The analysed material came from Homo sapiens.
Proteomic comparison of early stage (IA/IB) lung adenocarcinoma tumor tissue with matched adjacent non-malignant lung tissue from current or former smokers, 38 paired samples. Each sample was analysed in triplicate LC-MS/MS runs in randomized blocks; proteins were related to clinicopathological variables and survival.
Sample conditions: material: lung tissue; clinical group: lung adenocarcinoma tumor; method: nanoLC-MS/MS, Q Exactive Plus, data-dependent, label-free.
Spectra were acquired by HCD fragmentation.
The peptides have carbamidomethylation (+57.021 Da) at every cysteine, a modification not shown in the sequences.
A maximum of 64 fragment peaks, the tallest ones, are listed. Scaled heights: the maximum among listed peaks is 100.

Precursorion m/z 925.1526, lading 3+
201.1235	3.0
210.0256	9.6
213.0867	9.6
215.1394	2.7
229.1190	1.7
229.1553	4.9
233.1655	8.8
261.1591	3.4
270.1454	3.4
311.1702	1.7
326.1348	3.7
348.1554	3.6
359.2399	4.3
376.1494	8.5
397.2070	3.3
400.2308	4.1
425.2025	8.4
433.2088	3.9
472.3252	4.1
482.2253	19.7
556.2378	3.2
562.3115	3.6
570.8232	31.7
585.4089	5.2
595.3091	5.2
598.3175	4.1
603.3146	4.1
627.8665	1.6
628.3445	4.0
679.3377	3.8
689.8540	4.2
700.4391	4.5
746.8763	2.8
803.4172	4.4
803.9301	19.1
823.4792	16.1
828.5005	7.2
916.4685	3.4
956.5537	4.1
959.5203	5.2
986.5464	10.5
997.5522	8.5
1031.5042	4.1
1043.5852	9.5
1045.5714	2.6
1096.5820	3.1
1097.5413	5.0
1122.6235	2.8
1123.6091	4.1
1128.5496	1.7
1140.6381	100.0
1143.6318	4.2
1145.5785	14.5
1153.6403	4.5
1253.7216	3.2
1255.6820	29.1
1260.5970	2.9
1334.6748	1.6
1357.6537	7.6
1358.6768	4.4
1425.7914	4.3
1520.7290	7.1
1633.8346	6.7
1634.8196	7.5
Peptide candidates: {"FLDNLDKLGEPDYIPSQQDILLAR": "confident, 99%"}
Formula: C125H197N31O40
Theoretical neutral mass: 2772.4334 Da
Intensity explained: 54%
Bond coverage: 14 of 23
Protein match: Guanine nucleotide-binding protein subunit alpha-13 (GNA13, Q14344)
Protein's organism: Homo sapiens
Observed mass: 2772.436 Da
Order not shown by the fragments: F1-L2, D3-L5, D6-L8, G9-E10, P11-D12, L22-R24
Fragment ions: 359.2399: y3; 472.3252: y4; 585.4089: y5; 700.4391: y6; 828.5005: y7; 956.5537: y8; 1043.5852: y9; 1140.6381: y10; 570.8232: y10++; 1253.7216: y11; 261.1591: b2; 603.3146: b5; 959.5203: b8; 1145.5785: b10; 1357.6537: b12; 679.3377: b12++; 1520.7290: b13; 1122.6235: y10-H2O; 1123.6091: y10-NH3; 562.3115: y10-NH3++; 1128.5496: b10-NH3; 233.1655: a2; 201.1235: internal LD-CO; 213.0867: internal PD; 229.1190: internal LD; 376.1494: internal PDY; 397.2070: internal LGEP; 556.2378: internal PSQQD